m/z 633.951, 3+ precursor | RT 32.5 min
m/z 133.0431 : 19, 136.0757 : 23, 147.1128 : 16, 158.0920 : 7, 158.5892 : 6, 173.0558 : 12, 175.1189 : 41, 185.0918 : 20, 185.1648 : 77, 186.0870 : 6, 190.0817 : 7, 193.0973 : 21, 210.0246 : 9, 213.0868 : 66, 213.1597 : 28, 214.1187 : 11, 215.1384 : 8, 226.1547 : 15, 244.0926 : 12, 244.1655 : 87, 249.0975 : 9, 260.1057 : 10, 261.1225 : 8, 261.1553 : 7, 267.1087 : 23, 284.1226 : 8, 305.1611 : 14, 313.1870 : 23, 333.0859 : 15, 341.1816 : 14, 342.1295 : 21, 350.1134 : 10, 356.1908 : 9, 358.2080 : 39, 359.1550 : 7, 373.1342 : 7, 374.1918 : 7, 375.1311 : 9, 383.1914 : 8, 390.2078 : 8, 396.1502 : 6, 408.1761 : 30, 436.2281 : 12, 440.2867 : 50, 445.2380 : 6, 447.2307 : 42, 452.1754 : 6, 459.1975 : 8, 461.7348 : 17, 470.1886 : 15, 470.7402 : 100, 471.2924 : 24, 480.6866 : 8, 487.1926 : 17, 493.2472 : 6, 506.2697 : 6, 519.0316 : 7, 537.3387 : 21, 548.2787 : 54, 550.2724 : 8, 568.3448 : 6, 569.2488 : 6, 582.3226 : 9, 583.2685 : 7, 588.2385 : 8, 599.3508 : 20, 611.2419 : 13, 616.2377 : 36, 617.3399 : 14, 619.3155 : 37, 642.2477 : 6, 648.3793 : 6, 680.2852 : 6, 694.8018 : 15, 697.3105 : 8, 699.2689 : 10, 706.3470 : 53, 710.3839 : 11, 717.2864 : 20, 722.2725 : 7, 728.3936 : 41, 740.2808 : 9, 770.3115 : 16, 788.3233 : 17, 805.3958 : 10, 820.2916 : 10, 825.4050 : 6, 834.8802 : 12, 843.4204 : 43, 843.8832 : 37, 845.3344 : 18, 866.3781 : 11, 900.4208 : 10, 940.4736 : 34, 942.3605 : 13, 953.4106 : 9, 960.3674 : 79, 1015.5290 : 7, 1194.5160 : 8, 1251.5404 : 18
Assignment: GYEHETAGDPDEQLNPK
Posterior probability: 99%
Modifications: none | Monoisotopic mass: 1898.8282 Da | Bond coverage: 13 of 16 | Species: Porites lobata | Precursor neutral mass: 1898.831 Da | Order not fixed by the main ion series: G1-H4
Annotation: [(136.0757, "Imm-Y"), (147.1128, "y1"), (173.0558, "internal GD"), (185.0918, "internal DP-CO"), (193.0973, "a2"), (213.0868, "internal DP"), (226.1547, "y2-H2O"), (244.0926, "internal AGD"), (244.1655, "y2"), (249.0975, "internal EH-H2O"), (267.1087, "internal EH"), (341.1816, "y3-NH3"), (342.1295, "internal PDE"), (356.1908, "y6-NH3++"), (358.2080, "y3"), (359.1550, "internal ETAG"), (373.1342, "internal DEQ"), (396.1502, "internal EHE"), (459.1975, "a4"), (461.7348, "y8-H2O++"), (470.1886, "internal PDEQ"), (470.7402, "y8++"), (471.2924, "y4"), (480.6866, "b9++"), (487.1926, "b4"), (582.3226, "y5-NH3"), (583.2685, "internal PDEQL"), (588.2385, "a5"), (599.3508, "y5"), (616.2377, "b5"), (642.2477, "b12-H2O++"), (697.3105, "internal PDEQLN"), (699.2689, "b6-H2O"), (710.3839, "y6-H2O"), (717.2864, "b6"), (728.3936, "y6"), (770.3115, "b7-H2O"), (788.3233, "b7"), (825.4050, "y7-H2O"), (843.4204, "y7"), (845.3344, "b8"), (940.4736, "y8"), (942.3605, "b9-H2O"), (960.3674, "b9")]

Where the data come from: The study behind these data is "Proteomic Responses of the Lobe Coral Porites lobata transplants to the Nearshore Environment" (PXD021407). The biological source of the sample is Porites lobata. Reciprocal transplant experiment with lobe coral colonies from a polluted nearshore site and a less polluted offshore site, testing whether the populations are locally adapted. Fragments of three colonies per population were back- or cross-transplanted for 30 days (4 origin-by-site treatments) and the coral host proteome was compared. Conditions of this sample: material: coral fragment; extract: host S9 post-mitochondrial protein fraction, tryptic digest. Protease: trypsin. Mass spectrometer: Q Exactive. Fragmentation method: HCD.